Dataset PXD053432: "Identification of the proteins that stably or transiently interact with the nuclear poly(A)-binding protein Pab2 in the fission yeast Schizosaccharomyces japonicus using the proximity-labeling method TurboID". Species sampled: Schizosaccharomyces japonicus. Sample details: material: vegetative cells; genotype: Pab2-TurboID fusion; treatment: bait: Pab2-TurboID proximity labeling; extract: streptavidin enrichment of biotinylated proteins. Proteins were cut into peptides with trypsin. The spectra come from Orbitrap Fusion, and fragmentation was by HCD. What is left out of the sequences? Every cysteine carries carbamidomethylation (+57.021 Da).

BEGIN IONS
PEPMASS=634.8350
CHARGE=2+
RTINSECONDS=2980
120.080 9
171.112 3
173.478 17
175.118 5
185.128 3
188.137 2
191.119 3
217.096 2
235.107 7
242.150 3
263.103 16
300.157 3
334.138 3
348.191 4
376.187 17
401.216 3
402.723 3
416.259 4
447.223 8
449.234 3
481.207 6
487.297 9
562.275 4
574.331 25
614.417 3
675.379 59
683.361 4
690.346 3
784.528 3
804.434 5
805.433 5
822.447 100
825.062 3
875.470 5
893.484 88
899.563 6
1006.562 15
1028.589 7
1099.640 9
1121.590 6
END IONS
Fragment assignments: 175.118: y1 +R, 416.259: y3 +LQ, 487.297: y4 +A, 574.331: y5 +S, 675.379: y6 +T, 822.447: y7 +F, 893.484: y8 +A, 1006.562: y9 +I, 1121.590: y10 +D, 263.103: b2 +FD, 376.187: b3 +I, 447.223: b4 +A, 804.434: y7-H2O, 402.723: y7-H2O²⁺, 875.470: y8-H2O, 235.107: a2, 348.191: a3, 185.128: internal IA, 242.150: internal LQ, 300.157: internal DIA, 120.080: F immonium, 805.433: y7-H2O iso1
Peptide: FDIAFTSALQR
Estimated probability: 0.99
Not ruled out: -
Chemical formula: C58H89N15O17
Monoisotopic mass: 1267.6561 Da
Backbone bonds with an ion: 9 of 10
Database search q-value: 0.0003
Protein match: Phosphoglycerate mutase (gpm1, B6JZG9)
Stretches of unproven order: L9-Q10